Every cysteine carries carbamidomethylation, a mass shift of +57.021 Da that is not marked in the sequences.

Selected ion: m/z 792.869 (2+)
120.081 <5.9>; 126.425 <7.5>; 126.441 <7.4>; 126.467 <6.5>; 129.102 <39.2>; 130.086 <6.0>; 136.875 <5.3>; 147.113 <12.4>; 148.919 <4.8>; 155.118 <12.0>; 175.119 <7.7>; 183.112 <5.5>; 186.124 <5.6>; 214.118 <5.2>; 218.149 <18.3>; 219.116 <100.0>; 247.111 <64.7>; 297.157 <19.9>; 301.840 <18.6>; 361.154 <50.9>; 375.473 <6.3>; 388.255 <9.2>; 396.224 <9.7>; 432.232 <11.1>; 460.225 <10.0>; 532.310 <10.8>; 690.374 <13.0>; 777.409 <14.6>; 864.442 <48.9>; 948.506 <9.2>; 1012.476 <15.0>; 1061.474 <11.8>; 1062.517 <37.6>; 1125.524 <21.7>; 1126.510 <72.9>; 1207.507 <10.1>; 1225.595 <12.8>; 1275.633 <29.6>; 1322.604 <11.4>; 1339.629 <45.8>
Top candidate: M(ox)VNVNM(ox)SSGTGSGIAK (prob. 0.99)
PTMs: oxidation on M1 and oxidation on M6
Molecular formula: C62H109N19O25S2
Theoretical neutral mass: 1583.7283 Da
Explained intensity: 57%
Bond coverage: 10 of 15
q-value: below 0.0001
Protein match: F-actin-capping protein subunit alpha (SMACR_06334, A0A8S8ZZZ7)
Observed mass: 1583.723 Da
Identified fragments: {"129.102": "y1-H2O", "130.086": "y1-NH3", "147.113": "y1", "183.112": "b2-CH4SO", "186.124": "int VN-CO", "214.118": "int VN", "218.149": "y2", "219.116": "a2", "247.111": "b2", "297.157": "b3-CH4SO", "361.154": "b3", "388.255": "y4", "396.224": "b4-CH4SO", "460.225": "b4", "532.310": "y6", "690.374": "y8", "777.409": "y9", "864.442": "y10", "1125.524": "y12"}

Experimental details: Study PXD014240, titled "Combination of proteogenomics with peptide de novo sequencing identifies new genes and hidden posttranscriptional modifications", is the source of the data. The specimen is from Sordaria macrospora. Sample details: strain: R19027 (wild type); genotype: wild type; genome: PRJNA391581; material: mycelium; time: 7 days; medium: BMM liquid medium; method: trypsin digestion, pH 8. The digestion used trypsin.